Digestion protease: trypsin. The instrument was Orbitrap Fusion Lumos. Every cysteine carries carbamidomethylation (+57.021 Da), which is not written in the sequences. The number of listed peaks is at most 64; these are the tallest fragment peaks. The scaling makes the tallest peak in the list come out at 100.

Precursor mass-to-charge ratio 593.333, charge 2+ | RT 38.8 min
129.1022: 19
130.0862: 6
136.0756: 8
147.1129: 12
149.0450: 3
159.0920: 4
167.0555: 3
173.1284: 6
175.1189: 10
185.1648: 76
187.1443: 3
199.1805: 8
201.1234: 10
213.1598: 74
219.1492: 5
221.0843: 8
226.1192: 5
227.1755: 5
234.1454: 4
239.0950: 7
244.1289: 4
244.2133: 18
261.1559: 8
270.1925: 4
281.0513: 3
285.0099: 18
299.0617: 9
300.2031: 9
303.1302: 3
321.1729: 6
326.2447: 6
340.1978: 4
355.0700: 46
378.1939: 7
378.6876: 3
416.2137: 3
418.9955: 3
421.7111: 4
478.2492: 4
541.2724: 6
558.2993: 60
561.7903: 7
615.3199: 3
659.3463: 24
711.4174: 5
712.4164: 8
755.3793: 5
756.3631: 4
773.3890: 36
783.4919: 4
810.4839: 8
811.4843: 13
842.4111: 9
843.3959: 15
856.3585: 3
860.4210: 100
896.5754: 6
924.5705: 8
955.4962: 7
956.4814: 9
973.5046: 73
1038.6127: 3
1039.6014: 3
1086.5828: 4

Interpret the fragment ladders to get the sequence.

Precursor (2+) at m/z 593.333: neutral mass 1184.651 Da.

From a start of water plus a proton (19.018), the y ions read from the C-terminal end:
y1 175.1189: +156.1011 = R
y ion 558.2993: +383.1804 = an unassigned stretch
y ion 659.3463: +101.0470 = T
y ion 773.3890: +114.0427 = N
y ion 860.4210: +87.0320 = S
y ion 973.5046: +113.0836 = L/I
y ion 1086.5828: +113.0782 = L/I
Last y ion to MH+: 99.08 = V

The b-ion series, read from the N-terminus, with a start of 1.007 (one proton):
b2 213.1598: +212.1525 = a gap consistent with L/I + V
b3 326.2447: +113.0849 = L/I

Together the steps give VLLSNT(383.1804 Da)R, with each open stretch written as its mass. Read L as L or I.

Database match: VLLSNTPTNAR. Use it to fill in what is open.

The gap of 383.1804 is PTNA, calculated 383.180.
Calculated mass 1184.651 Da; observed 1184.651 Da.

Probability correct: 0.99
Fragment assignments:
173.1284 LS-CO internal
175.1189 y1
185.1648 a2
199.1805 LL-CO internal
201.1234 LS internal
213.1598 b2
227.1755 LL internal
303.1302 SNT internal
321.1729 y6-H2O(2+)
326.2447 b3
378.1939 y7-H2O(2+)
378.6876 y7-NH3(2+)
416.2137 LSNT internal
421.7111 y8-H2O(2+)
478.2492 y9-H2O(2+)
541.2724 y5-NH3
558.2993 y5
659.3463 y6
755.3793 y7-H2O
756.3631 y7-NH3
773.3890 y7
842.4111 y8-H2O
843.3959 y8-NH3
860.4210 y8
955.4962 y9-H2O
956.4814 y9-NH3
973.5046 y9
1086.5828 y10